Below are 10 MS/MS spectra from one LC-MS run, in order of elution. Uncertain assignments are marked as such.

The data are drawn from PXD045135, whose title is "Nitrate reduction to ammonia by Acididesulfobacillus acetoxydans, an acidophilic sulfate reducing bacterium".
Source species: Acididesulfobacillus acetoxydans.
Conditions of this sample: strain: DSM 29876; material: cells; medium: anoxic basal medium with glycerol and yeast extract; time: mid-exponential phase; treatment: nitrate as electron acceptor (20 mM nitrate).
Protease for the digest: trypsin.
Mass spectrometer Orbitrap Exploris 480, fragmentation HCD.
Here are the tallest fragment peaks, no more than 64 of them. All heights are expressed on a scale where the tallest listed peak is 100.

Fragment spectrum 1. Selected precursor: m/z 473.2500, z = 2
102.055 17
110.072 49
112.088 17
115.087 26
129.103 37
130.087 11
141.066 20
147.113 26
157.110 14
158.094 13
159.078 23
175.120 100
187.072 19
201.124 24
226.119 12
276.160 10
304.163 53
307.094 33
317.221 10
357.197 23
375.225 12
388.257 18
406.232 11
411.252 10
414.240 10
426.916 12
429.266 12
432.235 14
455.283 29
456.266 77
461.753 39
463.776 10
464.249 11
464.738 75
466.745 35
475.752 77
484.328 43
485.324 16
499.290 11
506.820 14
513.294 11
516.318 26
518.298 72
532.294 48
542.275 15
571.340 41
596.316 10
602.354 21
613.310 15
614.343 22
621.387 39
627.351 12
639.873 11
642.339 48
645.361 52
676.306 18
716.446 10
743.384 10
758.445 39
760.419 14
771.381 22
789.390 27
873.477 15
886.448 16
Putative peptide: RLGWEER
Confidence: fairly high, 85%
Also possible: anything else - very low, 15%
Intensity explained: 27%
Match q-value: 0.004
Protein's organism: Acididesulfobacillus acetoxydans
Annotated peaks: 175.120 is y(1), 304.163 is y(2), 676.306 is y(5), 789.390 is y(6), 513.294 is b(4), 642.339 is b(5), 771.381 is b(6), 157.110 is y(1)-H2O, 158.094 is y(1)-NH3, 614.343 is a(5), 743.384 is a(6), 464.249 is precursor-H2O++, 464.738 is precursor-NH3++, 102.055 is imm. E, 112.088 is imm. R-NH3
Probably co-isolated: ADLEQAGLK, charge 2, m/z 472.76; its peaks: 147.113 is y(1), 187.072 is b(2), 317.221 is y(3), 388.257 is y(4), 516.318 is y(5), 645.361 is y(6), 758.445 is y(7)

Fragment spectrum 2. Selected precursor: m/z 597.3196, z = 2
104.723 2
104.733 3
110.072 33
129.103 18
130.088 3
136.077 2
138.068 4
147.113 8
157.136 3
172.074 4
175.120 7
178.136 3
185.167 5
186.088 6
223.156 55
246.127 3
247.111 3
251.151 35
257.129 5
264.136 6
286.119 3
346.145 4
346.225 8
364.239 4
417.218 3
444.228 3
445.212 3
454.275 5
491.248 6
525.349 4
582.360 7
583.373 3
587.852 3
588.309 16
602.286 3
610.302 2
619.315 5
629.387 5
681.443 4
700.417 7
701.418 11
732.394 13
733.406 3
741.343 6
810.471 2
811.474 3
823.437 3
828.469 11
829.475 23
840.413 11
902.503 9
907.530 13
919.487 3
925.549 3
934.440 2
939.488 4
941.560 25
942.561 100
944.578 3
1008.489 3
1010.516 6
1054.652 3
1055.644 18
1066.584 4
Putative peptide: QYAVLQGGTEK
Confidence: medium, 80%
Also possible: anything else - very low, 20%
Annotated peaks: 147.113 is y(1), 491.248 is y(5), 246.127 is y(5)++, 619.315 is y(6), 732.394 is y(7), 902.503 is y(9), 129.103 is y(1)-H2O, 130.088 is y(1)-NH3, 602.286 is y(6)-NH3, 346.145 is b(3)-NH3, 444.228 is b(4)-H2O, 445.212 is b(4)-NH3, 264.136 is a(2), 588.309 is precursor-H2O++, 136.077 is imm. Y
Probably co-isolated: HILQAANAVVR, charge 2, m/z 596.35; its peaks: 175.120 is y(1), 251.151 is b(2), 364.239 is b(3), 700.417 is y(7), 828.469 is y(8), 941.560 is y(9)

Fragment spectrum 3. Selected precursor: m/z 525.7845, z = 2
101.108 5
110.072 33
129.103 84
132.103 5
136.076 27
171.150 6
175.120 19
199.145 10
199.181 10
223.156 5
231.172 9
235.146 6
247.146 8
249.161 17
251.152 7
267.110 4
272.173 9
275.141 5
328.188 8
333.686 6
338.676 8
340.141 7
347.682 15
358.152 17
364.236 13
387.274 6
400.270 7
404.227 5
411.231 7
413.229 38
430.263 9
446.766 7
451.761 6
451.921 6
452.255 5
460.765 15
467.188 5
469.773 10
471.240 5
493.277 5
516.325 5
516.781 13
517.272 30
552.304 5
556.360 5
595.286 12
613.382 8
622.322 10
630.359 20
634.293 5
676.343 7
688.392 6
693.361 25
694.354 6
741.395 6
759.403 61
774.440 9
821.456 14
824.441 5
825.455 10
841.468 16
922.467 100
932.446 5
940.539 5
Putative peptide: no confident match
Part of the spectrum fits: LLHEEAKVL, charge 2, m/z 526.31; its peaks: 132.103 is y(1), 231.172 is y(2), 364.236 is b(3), 493.277 is b(4), 622.322 is b(5), 688.392 is y(6), 693.361 is b(6), 821.456 is b(7)

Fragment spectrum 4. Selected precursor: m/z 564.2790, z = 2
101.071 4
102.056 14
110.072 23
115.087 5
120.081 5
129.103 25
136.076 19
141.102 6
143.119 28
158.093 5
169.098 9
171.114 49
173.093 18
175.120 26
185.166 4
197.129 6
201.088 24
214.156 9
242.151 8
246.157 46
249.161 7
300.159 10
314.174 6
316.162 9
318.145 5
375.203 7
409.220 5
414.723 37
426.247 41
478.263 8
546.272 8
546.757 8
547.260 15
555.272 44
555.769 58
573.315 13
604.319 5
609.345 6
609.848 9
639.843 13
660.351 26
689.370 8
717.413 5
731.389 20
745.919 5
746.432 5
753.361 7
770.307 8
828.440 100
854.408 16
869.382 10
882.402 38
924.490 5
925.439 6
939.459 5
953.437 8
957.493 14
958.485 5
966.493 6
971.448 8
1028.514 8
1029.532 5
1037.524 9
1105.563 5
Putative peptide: not identified

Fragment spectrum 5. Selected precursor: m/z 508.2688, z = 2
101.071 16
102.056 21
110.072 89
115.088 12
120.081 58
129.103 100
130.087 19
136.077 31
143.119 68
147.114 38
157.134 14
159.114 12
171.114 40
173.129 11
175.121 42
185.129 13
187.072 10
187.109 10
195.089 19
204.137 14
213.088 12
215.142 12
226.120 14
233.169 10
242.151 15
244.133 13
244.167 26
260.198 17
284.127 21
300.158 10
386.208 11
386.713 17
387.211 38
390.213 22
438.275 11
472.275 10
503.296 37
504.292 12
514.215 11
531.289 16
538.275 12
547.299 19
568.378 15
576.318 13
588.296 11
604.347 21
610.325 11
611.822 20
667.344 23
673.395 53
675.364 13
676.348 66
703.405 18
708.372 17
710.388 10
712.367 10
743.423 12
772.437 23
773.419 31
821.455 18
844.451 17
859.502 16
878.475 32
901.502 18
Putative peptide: unassigned

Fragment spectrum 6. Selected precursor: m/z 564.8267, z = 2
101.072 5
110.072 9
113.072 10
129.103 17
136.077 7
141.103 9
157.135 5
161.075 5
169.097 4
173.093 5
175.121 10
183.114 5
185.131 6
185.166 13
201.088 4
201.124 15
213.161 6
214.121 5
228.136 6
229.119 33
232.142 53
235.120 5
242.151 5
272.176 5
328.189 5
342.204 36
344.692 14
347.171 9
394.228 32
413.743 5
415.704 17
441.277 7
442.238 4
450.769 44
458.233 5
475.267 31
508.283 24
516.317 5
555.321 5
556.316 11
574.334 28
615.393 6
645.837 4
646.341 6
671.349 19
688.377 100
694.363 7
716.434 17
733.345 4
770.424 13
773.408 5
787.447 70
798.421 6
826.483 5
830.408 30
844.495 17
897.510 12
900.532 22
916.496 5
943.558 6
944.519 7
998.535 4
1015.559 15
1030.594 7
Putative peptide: LADGGTVIAVGR
Confidence: low, 55%
Also possible: anything else - low, 45%
Annotated peaks: 175.121 is y(1), 232.142 is y(2), 944.519 is y(10), 1015.559 is y(11), 508.283 is y(11)++, 185.131 is b(2), 897.510 is b(10), 998.535 is y(11)-NH3, 157.135 is a(2), 556.316 is precursor-NH3++
Probably co-isolated: VSVQTVEVIR, charge 2, m/z 565.33; its peaks: 516.317 is y(4), 716.434 is y(6), 844.495 is y(7), 943.558 is y(8), 1030.594 is y(9)

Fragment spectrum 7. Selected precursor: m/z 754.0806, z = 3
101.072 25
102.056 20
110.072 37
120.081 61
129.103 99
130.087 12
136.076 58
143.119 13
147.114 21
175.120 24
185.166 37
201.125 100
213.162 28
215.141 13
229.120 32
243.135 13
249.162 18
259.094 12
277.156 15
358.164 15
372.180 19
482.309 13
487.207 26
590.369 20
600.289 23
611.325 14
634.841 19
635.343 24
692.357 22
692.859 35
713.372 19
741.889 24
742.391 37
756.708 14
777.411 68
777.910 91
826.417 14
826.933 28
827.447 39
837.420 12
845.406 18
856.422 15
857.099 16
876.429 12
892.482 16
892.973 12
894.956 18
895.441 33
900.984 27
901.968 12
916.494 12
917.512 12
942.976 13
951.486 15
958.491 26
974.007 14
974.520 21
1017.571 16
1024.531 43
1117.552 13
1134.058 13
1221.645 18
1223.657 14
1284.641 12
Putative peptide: none found
Part of the spectrum fits: DLEELLQQTEGSGVDVYTHGEMLPAHYYPAFKK, charge 5, m/z 753.97; its peaks: 147.114 is y(1), 229.120 is b(2), 487.207 is b(4), 590.369 is y(5), 600.289 is b(5), 713.372 is b(6), 916.494 is y(7), 1221.645 is y(10)

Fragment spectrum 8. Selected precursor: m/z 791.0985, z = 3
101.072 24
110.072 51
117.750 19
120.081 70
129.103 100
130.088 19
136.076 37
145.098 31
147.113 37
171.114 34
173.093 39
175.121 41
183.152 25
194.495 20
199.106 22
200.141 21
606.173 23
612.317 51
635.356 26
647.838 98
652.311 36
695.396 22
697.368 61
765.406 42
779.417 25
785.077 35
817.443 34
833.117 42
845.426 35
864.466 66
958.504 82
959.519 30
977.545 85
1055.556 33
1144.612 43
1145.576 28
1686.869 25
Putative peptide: no confident match

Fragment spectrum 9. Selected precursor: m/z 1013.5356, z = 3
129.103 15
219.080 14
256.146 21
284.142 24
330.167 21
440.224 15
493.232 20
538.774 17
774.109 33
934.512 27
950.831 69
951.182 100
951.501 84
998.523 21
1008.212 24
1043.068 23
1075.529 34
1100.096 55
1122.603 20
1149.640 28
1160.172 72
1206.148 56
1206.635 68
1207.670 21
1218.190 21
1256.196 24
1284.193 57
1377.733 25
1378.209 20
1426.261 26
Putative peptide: no reliable match

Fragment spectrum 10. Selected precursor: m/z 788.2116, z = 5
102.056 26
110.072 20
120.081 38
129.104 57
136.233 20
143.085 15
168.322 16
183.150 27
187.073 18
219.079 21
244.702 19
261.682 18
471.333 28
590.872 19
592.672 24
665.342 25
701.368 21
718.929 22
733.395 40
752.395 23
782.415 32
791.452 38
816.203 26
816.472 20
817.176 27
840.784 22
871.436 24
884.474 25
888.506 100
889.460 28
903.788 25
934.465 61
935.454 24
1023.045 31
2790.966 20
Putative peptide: not identified